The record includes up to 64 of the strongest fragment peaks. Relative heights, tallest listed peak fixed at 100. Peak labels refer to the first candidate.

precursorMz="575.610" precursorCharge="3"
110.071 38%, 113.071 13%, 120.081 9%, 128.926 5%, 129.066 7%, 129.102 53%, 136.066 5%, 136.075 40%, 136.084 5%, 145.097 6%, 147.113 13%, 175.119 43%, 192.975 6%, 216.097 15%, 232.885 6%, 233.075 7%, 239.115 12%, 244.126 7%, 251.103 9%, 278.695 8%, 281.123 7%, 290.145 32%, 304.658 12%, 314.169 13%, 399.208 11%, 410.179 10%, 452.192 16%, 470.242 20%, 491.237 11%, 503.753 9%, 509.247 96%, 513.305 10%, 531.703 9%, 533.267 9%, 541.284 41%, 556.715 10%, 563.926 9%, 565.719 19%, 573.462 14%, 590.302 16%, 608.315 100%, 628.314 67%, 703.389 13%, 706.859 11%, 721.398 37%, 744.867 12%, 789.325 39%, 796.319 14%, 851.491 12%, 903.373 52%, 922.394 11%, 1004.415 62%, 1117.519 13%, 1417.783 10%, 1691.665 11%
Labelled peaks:
m/z 175.119: y1 +R
m/z 399.208: y3 +HS
m/z 470.242: y4 +A
m/z 541.284: y5 +A
m/z 628.314: y6 +S
m/z 903.373: y8 +N[+0.9840]C[+57.0215]
m/z 452.192: y8(2+)
m/z 1004.415: y9 +T
m/z 1117.519: y10 +I
m/z 239.115: b2 +HT
m/z 410.179: b4 +GN
m/z 509.247: b5 +V
m/z 608.315: b6 +V
m/z 304.658: b6(2+)
m/z 721.398: b7 +I
m/z 491.237: b5-H2O
m/z 590.302: b6-H2O
m/z 703.389: b7-H2O
m/z 110.071: immonium H
Call: HTGNVVITN[+0.9840]C[+57.0215]SAAHSR
Certainty: 99%
Chemical formula: C69H113N25O25S
Matched intensity: 58%
Cleavages seen: 11 of 15
Species: Homo sapiens
Measured neutral mass: 1723.808 Da

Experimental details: In terms of species, the sample is from Homo sapiens. The sample was digested using trypsin. The data were collected using HCD fragmentation.